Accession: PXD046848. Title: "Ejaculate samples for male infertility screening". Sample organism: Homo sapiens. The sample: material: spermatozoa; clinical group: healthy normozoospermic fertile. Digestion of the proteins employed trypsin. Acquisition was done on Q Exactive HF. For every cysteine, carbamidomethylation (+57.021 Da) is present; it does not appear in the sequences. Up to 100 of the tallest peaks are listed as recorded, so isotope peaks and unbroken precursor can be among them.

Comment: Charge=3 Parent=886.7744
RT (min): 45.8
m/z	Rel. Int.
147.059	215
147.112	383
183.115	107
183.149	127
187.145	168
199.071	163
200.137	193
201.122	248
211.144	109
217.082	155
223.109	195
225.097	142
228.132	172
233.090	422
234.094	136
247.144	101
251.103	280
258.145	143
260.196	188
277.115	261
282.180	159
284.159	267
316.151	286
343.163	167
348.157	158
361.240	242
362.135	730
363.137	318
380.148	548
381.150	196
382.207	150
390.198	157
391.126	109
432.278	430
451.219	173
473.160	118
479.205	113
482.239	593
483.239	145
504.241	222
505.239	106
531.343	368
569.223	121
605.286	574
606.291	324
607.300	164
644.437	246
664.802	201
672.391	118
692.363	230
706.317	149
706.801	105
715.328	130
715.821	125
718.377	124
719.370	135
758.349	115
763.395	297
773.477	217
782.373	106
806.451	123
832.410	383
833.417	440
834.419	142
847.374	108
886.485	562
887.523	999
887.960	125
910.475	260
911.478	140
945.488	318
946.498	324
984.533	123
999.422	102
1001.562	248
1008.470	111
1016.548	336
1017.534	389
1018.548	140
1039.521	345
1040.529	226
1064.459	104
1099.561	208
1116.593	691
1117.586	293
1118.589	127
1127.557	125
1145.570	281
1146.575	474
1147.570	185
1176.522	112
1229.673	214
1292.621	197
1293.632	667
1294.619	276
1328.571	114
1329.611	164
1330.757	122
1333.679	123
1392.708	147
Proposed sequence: unidentified